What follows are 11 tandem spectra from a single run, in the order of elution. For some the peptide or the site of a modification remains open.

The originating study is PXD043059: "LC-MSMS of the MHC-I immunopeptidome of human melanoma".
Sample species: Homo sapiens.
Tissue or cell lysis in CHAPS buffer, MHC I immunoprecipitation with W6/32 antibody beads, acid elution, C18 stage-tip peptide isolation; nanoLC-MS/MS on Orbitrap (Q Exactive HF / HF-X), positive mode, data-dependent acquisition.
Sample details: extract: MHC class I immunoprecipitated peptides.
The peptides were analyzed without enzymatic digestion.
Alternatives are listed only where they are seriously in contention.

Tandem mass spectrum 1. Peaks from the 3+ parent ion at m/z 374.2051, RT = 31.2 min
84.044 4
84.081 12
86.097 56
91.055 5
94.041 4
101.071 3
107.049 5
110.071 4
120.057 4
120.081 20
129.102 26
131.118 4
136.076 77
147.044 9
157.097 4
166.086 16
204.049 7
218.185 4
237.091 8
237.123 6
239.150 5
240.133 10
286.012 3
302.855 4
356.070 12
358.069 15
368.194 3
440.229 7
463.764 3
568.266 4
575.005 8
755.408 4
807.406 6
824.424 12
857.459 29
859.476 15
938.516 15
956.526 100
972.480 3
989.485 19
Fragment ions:
* 86.097 = immonium L/I
* 120.081 = immonium F
* 166.086 = y1
* 84.081 = immonium K-NH3
* 440.229 = y7++
* 237.123 = y2
* 84.044 = immonium E-H2O
* 101.071 = immonium Q
Best match: LQKEQEKAF
Match confidence: 0.65

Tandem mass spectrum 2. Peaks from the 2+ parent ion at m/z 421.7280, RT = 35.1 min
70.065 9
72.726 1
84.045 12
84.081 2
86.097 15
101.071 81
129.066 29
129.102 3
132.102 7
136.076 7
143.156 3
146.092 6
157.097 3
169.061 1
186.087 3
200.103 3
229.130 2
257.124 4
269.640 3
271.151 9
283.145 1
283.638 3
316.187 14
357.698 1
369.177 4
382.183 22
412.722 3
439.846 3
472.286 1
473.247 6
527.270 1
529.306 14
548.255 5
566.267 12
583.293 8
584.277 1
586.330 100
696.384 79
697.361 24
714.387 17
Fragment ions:
* 586.330 = y6
* 101.071 = a2
* 696.384 = y7-H2O
* 129.066 = b2
* 697.361 = y7-NH3
* 714.387 = y7
* 86.097 = immonium L/I
* 316.187 = y3
* 529.306 = y5
* 84.045 = immonium Q-NH3
* 70.065 = immonium P
* 271.151 = int GGR
* 132.102 = y1
* 257.124 = b3
* 186.087 = int QG
* 200.103 = int AQ
* 412.722 = prec-H2O++
* 229.130 = a3
* 472.286 = y4
* 527.270 = b6
* 357.698 = y7++
Best match: GAQGGRPSL
Match confidence: 0.95
Share of listed intensity explained: 82% | Cleavages seen: 6 of 8 | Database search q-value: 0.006 | Order taken from the database: G1-A2, P7-S8

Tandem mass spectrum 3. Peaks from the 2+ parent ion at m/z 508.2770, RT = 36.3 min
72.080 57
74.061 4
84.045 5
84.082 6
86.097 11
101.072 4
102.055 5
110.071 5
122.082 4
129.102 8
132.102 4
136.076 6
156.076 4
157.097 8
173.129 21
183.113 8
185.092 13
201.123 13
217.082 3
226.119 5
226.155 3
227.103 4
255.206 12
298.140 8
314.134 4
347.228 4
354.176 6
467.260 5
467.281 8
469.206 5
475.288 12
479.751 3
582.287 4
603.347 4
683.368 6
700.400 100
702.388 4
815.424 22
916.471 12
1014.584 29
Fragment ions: nothing assigned
Best match: none found

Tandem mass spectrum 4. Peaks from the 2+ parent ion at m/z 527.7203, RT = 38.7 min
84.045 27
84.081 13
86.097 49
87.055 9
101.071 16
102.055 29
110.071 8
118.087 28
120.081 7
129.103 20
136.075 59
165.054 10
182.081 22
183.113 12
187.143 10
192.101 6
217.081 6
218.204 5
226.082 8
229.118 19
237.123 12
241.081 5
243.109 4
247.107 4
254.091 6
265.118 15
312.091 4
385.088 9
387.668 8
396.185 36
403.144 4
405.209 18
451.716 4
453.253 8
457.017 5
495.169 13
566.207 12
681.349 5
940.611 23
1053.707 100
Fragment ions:
* 136.075 = immonium Y
* 102.055 = immonium E
* 118.087 = y1
* 84.045 = immonium E-H2O
* 229.118 = y2-H2O
* 101.071 = immonium Q
* 265.118 = b2
* 495.169 = b4
* 566.207 = b5
* 237.123 = a2
* 87.055 = immonium N
* 247.107 = b2-H2O
* 403.144 = int TDDA
Best match: YTDDANQEV
Match confidence: 0.85
Share of listed intensity explained: 38% | Cleavages seen: 4 of 8 | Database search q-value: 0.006 | Order taken from the database: Y1-T2, N6-E8

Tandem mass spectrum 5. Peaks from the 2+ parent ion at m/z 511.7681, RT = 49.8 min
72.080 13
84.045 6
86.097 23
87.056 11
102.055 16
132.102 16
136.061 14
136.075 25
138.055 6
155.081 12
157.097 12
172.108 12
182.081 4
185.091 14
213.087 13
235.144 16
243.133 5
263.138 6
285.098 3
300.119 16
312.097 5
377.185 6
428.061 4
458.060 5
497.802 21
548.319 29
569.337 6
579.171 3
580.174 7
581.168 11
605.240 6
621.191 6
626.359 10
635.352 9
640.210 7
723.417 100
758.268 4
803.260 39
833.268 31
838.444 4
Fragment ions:
* 723.417 = y7
* 86.097 = immonium L/I
* 132.102 = y1
* 300.119 = b3
* 185.091 = b2
* 157.097 = a2
* 626.359 = y6
* 838.444 = y8
Best match: SPDPRPSPGL
Match confidence: 0.65

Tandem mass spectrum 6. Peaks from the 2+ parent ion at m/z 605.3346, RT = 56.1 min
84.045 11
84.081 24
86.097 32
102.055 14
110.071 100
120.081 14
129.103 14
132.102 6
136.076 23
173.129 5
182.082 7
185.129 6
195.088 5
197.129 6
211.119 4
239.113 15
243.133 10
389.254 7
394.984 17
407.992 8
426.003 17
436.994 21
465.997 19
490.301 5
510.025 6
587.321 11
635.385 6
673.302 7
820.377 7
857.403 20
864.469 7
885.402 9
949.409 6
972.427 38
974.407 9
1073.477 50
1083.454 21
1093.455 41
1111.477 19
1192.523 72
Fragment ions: nothing assigned
Best match: no reliable match

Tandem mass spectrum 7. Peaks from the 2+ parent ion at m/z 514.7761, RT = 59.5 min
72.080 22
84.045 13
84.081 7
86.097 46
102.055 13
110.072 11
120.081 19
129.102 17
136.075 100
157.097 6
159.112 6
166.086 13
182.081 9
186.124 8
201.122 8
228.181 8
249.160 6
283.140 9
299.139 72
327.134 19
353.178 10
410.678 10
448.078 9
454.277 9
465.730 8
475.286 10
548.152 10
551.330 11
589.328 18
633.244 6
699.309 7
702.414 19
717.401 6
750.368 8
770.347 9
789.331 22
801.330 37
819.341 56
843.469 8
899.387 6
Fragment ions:
* 136.075 = immonium Y
* 299.139 = a2
* 86.097 = immonium L/I
* 702.414 = y7
* 327.134 = b2
* 589.328 = y6
* 475.286 = y5
* 201.122 = y4-NH3++
* 186.124 = int GK
* 84.081 = immonium K-NH3
Best match: YYINGKTGL
Match confidence: 0.75

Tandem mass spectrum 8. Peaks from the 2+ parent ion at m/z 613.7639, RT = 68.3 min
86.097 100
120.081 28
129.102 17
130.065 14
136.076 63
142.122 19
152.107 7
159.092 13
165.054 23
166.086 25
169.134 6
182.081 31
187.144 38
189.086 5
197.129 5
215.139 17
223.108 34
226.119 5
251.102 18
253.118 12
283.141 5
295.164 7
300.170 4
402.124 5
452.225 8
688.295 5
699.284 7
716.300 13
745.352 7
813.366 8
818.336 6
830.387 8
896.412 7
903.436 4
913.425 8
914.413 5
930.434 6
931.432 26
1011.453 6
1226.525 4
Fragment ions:
* 136.076 = immonium Y
* 223.108 = a2
* 120.081 = immonium F
* 166.086 = y1
* 251.102 = b2
* 253.118 = y2
* 813.366 = y8
* 1226.525 = prec
Best match: SYYPTSSSTSF
Match confidence: 0.90
Share of listed intensity explained: 31% | Cleavages seen: 4 of 10 | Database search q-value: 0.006 | Order taken from the database: S1-Y2, P4-T9

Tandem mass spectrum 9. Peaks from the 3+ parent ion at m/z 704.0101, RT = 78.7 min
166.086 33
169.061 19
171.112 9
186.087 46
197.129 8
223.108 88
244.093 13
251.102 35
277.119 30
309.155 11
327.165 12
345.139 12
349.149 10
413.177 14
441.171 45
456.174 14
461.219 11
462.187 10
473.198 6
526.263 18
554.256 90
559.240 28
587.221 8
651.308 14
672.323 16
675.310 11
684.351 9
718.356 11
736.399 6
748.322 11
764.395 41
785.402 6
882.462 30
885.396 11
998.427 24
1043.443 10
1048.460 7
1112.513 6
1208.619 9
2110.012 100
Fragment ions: nothing assigned
Best match: no confident match

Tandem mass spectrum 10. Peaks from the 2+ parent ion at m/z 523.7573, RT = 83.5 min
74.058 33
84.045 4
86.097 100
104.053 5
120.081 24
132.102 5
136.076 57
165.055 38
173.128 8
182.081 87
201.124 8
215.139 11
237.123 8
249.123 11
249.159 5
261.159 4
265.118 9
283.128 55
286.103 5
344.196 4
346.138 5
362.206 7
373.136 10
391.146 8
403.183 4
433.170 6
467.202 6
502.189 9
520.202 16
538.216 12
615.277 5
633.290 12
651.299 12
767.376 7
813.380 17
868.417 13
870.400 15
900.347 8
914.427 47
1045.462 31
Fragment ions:
* 86.097 = immonium L/I
* 182.081 = y1
* 136.076 = immonium Y
* 283.128 = y2
* 120.081 = immonium F
* 651.299 = b6
* 633.290 = b6-H2O
* 249.123 = int TF
* 215.139 = int IT
* 265.118 = y2-H2O
* 391.146 = int SSDT
* 201.124 = b2
* 173.128 = a2
* 362.206 = int TFI
* 261.159 = int FI
* 344.196 = int TFI-H2O
* 403.183 = b4
Best match: ISSDTFITY
Match confidence: 0.95
Share of listed intensity explained: 58% | Cleavages seen: 5 of 8 | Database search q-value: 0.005 | Order taken from the database: I1-S2, S3-D4, T5-F6

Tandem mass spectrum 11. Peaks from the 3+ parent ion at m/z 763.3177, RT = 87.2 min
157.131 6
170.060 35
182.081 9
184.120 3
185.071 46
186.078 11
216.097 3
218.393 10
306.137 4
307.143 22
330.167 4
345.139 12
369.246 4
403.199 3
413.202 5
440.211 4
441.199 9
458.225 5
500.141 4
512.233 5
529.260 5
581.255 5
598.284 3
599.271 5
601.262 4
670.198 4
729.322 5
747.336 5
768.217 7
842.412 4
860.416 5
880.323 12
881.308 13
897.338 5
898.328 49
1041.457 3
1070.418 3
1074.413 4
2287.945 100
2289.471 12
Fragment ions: nothing assigned
Best match: unassigned